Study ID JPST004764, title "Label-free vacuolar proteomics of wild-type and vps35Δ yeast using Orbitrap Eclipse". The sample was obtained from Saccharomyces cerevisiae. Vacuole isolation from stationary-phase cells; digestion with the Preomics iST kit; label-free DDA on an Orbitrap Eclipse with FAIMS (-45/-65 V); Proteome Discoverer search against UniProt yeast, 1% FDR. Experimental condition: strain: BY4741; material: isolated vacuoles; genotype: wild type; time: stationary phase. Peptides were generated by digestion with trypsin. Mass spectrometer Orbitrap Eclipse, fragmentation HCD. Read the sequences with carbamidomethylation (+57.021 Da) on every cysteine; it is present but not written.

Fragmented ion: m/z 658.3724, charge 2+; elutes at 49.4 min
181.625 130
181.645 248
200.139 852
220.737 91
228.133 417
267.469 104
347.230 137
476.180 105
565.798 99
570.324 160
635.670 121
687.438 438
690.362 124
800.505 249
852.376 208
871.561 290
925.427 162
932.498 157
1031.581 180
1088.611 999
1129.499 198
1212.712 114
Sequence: NIGCAIGGIILSK - 90%
Modified residues: only the fixed ones | Chemical formula: C57H102N16O17S | Monoisotopic mass: 1314.7330 Da | Mass error: -2.1 ppm | Share of listed intensity explained: 59% | Backbone bonds with an ion: 5 of 12 | Precursor neutral mass: 1314.730 Da | Order not shown by the fragments: N1-I2, A5-I6, G7-I10, L11-K13
Fragment assignments:
a2 200.139
b2 228.133
y3 347.230
y7 687.438
y9 871.561
y10 1031.581
y11 1088.611